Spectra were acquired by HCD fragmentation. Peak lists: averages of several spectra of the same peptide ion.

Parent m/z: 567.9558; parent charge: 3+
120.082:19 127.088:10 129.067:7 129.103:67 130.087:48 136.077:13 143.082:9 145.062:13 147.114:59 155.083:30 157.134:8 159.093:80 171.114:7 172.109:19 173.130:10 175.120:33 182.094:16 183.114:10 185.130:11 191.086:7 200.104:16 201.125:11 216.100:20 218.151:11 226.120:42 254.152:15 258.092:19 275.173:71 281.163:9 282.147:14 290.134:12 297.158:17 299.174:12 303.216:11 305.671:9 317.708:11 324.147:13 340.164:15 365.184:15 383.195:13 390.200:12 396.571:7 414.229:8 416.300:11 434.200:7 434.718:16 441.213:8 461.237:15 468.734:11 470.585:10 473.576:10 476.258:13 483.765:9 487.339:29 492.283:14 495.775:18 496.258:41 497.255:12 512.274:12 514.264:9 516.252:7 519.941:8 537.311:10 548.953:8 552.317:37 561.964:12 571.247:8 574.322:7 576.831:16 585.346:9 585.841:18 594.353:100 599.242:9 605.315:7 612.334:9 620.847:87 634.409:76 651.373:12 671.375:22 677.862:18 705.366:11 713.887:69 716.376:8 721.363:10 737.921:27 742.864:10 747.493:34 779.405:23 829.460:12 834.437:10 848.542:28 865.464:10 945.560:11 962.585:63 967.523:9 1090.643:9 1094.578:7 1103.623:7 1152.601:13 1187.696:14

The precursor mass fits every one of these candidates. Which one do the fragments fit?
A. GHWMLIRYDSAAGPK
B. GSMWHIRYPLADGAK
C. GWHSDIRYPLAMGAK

Choice B, GSMWHIRYPLADGAK.

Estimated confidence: 99%
Fragment matches: {"129.103": "y1-H2O", "130.087": "y1-NH3", "136.077": "immonium Y", "145.062": "b2", "147.114": "y1", "159.093": "immonium W", "201.125": "y2-NH3", "218.151": "y2", "258.092": "b3-H2O", "275.173": "y3", "390.200": "y4", "434.718": "b7++", "461.237": "y5", "476.258": "y12+++", "495.775": "y9++", "516.252": "b8++", "519.941": "y13+++", "548.953": "y14+++", "552.317": "y10++", "571.247": "a5", "574.322": "y6", "599.242": "b5", "620.847": "y11++", "671.375": "y7", "713.887": "y12++", "742.864": "b13++", "779.405": "y13++", "834.437": "y8", "1103.623": "y10"}